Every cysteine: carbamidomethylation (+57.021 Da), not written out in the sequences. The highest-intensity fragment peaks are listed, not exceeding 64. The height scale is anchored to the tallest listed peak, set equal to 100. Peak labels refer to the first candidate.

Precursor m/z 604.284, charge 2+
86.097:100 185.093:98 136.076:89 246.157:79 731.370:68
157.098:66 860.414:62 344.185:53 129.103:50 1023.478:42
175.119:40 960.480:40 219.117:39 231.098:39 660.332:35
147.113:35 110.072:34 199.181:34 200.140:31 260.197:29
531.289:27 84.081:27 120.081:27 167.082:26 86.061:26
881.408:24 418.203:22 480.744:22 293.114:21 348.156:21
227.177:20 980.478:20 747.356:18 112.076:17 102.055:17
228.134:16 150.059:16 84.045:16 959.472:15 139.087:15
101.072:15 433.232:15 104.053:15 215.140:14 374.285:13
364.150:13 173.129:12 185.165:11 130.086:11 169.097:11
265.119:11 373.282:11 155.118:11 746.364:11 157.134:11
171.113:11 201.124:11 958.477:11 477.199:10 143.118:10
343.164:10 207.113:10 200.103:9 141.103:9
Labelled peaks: 175.119 y1 +R | 246.157 y2 +A | 418.203 y4 +GD | 531.289 y5 +L | 660.332 y6 +E | 731.370 y7 +A | 860.414 y8 +E | 1023.478 y9 +Y | 185.093 b2 +(+42.01)-AA | 348.156 b3 +Y | 477.199 b4 +E | 167.082 b2-H2O | 86.061 a1 | 157.098 a2 | 143.118 internal LG-CO | 171.113 internal LG | 265.119 internal YE-CO | 293.114 internal YE | 364.150 internal AYE | 84.045 Imm-E-H2O | 86.097 Imm-L/I | 102.055 Imm-E | 136.076 Imm-Y
Rank 1: (+42.01)-AAYEAELGDAR (very strong, 99%)
PTMs: acetylation on the N-terminus
Share of listed intensity explained: 52%
Taxon: Homo sapiens
Order not fixed by the main ion series: A1-A2, G8-D9

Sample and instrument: Organism: Homo sapiens. Conditions of this sample: material: cultured cells; medium: RPMI 1640 with 10% fetal calf serum. Peptides were generated by digestion with trypsin. Fragmentation used: HCD.